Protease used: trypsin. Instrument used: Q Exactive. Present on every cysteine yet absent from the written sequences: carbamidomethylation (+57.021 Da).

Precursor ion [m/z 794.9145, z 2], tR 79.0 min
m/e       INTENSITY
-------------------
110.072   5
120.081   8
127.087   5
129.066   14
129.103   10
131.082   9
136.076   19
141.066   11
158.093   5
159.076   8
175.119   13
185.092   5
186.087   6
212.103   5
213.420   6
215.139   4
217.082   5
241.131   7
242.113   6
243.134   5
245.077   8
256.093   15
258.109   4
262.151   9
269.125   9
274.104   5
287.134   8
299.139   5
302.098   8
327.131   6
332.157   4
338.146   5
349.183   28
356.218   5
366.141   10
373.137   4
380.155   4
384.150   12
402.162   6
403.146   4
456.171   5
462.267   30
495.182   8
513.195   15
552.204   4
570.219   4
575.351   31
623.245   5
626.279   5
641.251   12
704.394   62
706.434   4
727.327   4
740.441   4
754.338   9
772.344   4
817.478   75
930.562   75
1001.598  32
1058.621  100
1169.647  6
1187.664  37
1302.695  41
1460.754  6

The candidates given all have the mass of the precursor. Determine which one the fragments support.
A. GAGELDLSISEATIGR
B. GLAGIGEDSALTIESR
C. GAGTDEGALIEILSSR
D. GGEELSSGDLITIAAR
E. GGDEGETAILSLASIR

C fits best.

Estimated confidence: 99%
Interpreted peaks:
175.119 → y1+
262.151 → y2+
349.183 → y3+
462.267 → y4+
575.351 → y5+
704.394 → y6+
817.478 → y7+
930.562 → y8+
1001.598 → y9+
1058.621 → y10+
1187.664 → y11+
1302.695 → y12+
1460.754 → y14+
129.066 → b2+
186.087 → b3+
287.134 → b4+
402.162 → b5+
772.344 → b9+
332.157 → y3-NH3+
1169.647 → y11-H2O+
269.125 → b4-H2O+
384.150 → b5-H2O+
513.195 → b6-H2O+
570.219 → b7-H2O+
641.251 → b8-H2O+
754.338 → b9-H2O+
158.093 → a3+
131.082 → internal GT-CO
141.066 → internal GT-H2O
159.076 → internal GT
215.139 → internal IE-CO
217.082 → internal TD
243.134 → internal IE
245.077 → internal DE
256.093 → internal GTD-H2O
258.109 → internal EGA
274.104 → internal GTD
302.098 → internal DEG
356.218 → internal LIE
373.137 → internal DEGA
403.146 → internal GTDE